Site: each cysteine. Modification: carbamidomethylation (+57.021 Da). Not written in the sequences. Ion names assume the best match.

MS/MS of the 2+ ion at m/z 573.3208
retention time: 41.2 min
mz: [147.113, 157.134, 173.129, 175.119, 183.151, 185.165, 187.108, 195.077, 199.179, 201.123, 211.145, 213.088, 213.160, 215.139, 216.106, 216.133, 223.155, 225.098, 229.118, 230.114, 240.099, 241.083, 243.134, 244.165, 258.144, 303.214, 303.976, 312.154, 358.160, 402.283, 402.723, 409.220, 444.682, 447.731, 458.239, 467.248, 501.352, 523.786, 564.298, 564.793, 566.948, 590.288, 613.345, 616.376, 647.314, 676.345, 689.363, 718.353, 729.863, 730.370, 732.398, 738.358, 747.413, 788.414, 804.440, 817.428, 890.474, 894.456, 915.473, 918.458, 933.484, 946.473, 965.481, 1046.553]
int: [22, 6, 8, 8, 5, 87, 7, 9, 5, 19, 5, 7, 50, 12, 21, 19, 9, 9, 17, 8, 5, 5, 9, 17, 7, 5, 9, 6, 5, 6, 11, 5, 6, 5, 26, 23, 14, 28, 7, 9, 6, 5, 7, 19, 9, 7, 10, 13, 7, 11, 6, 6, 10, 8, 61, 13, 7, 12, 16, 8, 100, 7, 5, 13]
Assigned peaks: 147.11 (y1), 303.21 (y2), 402.28 (y3), 501.35 (y4), 616.38 (y5), 747.41 (y6), 804.44 (y7), 402.72 (y7 2+), 933.48 (y8), 467.25 (y8 2+), 523.79 (y9 2+), 213.16 (b2), 915.47 (y8-H2O), 458.24 (y8-H2O 2+), 185.17 (a2), 215.14 (int. LE-CO), 243.13 (int. LE)
Ranking:
- VLEGMDVVRK: 99%
Modifications: none
Elemental formula: C49H88N14O15S
Calculated mass: 1144.6274 Da
Precursor error: -0.3 ppm
Explained intensity: 55%
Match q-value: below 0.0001
Observed mass: 1144.627 Da
Stretches of unproven order: none

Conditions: Sample species: Bos taurus. Protease used: trypsin. The mass spectrometer used was Q Exactive, with HCD as the fragmentation method.